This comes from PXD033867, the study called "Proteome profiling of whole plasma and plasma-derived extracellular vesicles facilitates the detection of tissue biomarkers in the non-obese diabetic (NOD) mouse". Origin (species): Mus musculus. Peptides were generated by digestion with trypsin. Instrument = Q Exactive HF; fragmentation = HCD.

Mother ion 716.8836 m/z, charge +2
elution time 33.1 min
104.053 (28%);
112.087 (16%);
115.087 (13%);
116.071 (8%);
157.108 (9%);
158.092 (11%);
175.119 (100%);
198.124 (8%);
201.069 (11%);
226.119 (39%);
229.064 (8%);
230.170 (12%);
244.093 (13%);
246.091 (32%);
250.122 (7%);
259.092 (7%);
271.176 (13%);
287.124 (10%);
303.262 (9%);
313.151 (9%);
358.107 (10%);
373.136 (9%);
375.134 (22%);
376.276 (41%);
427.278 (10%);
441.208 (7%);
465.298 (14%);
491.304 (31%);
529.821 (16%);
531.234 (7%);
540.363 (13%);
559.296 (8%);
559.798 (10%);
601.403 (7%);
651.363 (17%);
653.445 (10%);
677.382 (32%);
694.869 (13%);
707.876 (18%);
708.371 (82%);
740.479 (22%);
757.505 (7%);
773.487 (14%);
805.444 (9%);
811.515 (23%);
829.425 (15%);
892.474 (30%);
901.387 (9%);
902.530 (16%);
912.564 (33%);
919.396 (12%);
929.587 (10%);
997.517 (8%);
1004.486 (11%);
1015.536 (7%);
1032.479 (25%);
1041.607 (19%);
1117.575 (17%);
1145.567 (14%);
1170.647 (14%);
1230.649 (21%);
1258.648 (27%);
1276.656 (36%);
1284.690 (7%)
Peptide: MNEETASLLLRR
Assignment confidence: 0.99
Modified residues: none; Molecular formula: C59H105N19O20S; Calculated mass: 1431.7504 Da; Matched intensity: 55%; Precursor neutral mass: 1431.753 Da; Order not fixed by the main ion series: T5-A6, S7-R11
Assignments:
ion	m/z
M immonium	104.053
R-NH3 immonium	112.087
y1-H2O+	157.108
y1-NH3+	158.092
y1+	175.119
b2-NH3+	229.064
int NE	244.093
b2+	246.091
int EE	259.092
b3-NH3+	358.107
int NEE	373.136
b3+	375.134
y3-NH3+	427.278
y8++	465.298
y9++	529.821
y4-NH3+	540.363
y11++	651.363
y5-NH3+	653.445
precursor-H2O++	707.876
precursor-NH3++	708.371
y6-NH3+	740.479
y6+	757.505
y7-NH3+	811.515
y8-NH3+	912.564
y8+	929.587
y9-NH3+	1041.607
y10-NH3+	1170.647
a11+	1230.649
b11+	1258.648
y11-NH3+	1284.690